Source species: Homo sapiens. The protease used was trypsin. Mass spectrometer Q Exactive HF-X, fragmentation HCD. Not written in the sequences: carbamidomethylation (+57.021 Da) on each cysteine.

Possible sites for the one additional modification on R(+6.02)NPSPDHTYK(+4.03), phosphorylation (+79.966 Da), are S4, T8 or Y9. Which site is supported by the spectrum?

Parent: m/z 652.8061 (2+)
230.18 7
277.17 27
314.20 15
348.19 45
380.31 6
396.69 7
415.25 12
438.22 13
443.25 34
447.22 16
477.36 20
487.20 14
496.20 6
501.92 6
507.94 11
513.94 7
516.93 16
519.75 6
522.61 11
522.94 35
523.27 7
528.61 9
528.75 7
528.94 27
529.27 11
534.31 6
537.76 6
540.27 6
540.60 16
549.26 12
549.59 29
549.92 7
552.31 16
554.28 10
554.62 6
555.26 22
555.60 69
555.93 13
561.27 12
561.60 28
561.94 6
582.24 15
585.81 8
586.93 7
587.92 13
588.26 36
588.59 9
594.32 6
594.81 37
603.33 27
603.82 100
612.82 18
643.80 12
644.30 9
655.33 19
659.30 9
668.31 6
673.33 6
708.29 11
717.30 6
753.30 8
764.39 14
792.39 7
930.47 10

The answer is S4, corresponding to R(+6.02)NPS(+79.97)PDHTYK(+4.03). Ion(s) y3 at 415.25, y4 at 552.31 and y6 at 764.39: match for S4, no match for T8. Fits S4, not Y9: y2 at 314.20, y4 at 552.31 and y6 at 764.39.

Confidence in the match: 99%
Annotated peaks: 277.17 b2; 314.20 y2; 396.69 b7-98^2+; 415.25 y3; 443.25 b4-98; 447.22 b8-98^2+; 487.20 b8-18^2+; 496.20 b8^2+; 528.75 b9-98^2+; 552.31 y4; 603.82 prec-98^2+; 643.80 prec-18^2+; 644.30 prec-17^2+; 655.33 b6-98; 753.30 b6; 764.39 y6; 792.39 b7-98; 930.47 y8-98